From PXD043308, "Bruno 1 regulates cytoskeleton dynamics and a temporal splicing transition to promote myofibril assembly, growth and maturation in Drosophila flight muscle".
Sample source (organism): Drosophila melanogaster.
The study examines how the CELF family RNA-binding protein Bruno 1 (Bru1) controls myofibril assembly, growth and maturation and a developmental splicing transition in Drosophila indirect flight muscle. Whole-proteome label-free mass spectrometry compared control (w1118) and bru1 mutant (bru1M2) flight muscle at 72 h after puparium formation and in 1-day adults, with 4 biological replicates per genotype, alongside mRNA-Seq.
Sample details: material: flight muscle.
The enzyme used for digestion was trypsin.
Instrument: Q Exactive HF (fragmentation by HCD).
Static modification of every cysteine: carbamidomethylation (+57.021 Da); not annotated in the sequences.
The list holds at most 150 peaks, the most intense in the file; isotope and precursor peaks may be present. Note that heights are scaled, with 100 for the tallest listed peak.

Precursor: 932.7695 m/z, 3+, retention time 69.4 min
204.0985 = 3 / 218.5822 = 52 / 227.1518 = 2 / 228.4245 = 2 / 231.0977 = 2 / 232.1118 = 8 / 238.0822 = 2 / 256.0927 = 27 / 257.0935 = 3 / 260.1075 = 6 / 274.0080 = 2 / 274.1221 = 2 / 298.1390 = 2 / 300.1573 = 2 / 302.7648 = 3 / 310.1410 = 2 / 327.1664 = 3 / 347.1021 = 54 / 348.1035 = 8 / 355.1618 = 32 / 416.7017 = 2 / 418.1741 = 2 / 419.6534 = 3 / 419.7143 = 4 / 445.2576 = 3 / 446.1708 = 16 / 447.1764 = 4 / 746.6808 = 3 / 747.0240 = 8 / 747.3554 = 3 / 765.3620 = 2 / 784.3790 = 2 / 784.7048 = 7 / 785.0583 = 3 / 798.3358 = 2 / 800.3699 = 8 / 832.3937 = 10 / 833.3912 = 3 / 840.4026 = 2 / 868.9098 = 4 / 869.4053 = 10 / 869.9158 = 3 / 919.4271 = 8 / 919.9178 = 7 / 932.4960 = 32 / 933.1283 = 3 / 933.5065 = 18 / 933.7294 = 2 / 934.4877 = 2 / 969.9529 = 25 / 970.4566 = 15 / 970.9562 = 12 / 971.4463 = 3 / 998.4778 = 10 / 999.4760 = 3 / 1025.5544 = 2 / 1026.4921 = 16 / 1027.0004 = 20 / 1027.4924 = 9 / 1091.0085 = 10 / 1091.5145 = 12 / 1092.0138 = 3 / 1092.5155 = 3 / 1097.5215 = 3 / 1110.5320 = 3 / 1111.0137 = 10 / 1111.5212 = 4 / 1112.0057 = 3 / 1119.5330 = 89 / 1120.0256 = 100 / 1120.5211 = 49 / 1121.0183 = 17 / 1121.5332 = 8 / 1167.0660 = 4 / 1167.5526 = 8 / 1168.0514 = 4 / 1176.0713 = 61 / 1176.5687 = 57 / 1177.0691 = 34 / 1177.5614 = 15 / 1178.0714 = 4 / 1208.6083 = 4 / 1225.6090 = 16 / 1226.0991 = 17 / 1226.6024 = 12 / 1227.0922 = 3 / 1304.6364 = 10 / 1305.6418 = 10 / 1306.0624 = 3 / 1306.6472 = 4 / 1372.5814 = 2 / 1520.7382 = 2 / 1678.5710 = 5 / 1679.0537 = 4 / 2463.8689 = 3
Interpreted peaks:
mz,ion
445.2576,y3 +RNR
832.3937,y6 +EEE
416.7017,y6(2+)
800.3699,y13(2+)
868.9098,y14(2+) +H
919.4271,y15(2+) +T
969.9529,y16(2+) +T
1026.4921,y17(2+) +I
1091.0085,y18(2+) +E
1119.5330,y19(2+) +G
1176.0713,y20(2+) +L
1225.6090,y21(2+) +V
1305.6418,y22(2+) +C
347.1021,b3 +DAC
446.1708,b4 +V
1110.5320,y19-18(2+)
1111.0137,y19-17(2+)
1167.0660,y20-18(2+)
1167.5526,y20-17(2+)
840.4026,b8-18
418.1741,a4
232.1118,internal-CV-28
260.1075,internal-CV
300.1573,internal-LGE
348.1035,b3 13C
447.1764,b4 13C
833.3912,y6 13C
970.4566,y16(2+) 13C
970.9562,y16(2+) 13C2
1027.0004,y17(2+) 13C
1091.5145,y18(2+) 13C
1092.0138,y18(2+) 13C2
1092.5155,y18(2+) 13C3
1111.5212,y19-17(2+) 13C
1120.0256,y19(2+) 13C
1120.5211,y19(2+) 13C2
1121.0183,y19(2+) 13C3
1168.0514,y20-17(2+) 13C
1176.5687,y20(2+) 13C
1177.0691,y20(2+) 13C2
1177.5614,y20(2+) 13C3
Sequence: DACVLGEITTHAYTGLFDEEERNR (very high)
PTMs: only the fixed ones | Formula: C118H182N34O43S | Intensity explained: 67% | Backbone bonds with an ion: 12 of 23 | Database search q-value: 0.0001 | Order not fixed by the main ion series: D1-A2, A12-D18, R22-R24